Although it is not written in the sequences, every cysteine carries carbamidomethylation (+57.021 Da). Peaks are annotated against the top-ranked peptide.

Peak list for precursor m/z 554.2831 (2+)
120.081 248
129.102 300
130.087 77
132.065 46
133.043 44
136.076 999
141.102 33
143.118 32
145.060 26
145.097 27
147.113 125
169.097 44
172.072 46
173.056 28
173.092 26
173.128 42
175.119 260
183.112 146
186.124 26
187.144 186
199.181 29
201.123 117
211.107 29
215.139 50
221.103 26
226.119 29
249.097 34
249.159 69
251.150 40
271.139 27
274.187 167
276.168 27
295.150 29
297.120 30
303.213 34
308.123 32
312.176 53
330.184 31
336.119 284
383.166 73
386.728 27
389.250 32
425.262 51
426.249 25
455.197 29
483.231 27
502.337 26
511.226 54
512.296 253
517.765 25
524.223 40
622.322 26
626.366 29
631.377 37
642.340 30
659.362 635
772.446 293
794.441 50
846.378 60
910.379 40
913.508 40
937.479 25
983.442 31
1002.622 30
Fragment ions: y1 = 175.12, y2 = 312.18, y3 = 425.26, y4 = 512.30, y5 = 659.36, y5++ = 330.18, y6 = 772.45, y6++ = 386.73, b2 = 173.06, b3 = 336.12, y2-NH3 = 295.15, y5-NH3 = 642.34, a2 = 145.06, a3 = 308.12, int(SL-CO) = 173.13, int(SL-H2O) = 183.11, int(SL) = 201.12, int(LH) = 251.15, immonium F = 120.08, immonium Y = 136.08
ID: DGYIFSLHR
Reliability: 99%
Molecular formula: C51H74N14O14
Bonds covered: 7 of 8
From protein: Cystatin fetuin-B-type domain-containing protein (A0A8P4G3X5)
Residues: 55-63
Taxon: Dicentrarchus labrax
Observed mass: 1106.552 Da
Stretches of unproven order: D1-G2

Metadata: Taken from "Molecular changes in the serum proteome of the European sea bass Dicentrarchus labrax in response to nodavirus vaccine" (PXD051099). Organism of origin: Dicentrarchus labrax. The sample: material: blood serum. Proteolytic enzyme: trypsin. Tandem mass spectra were obtained on Orbitrap Exploris 480.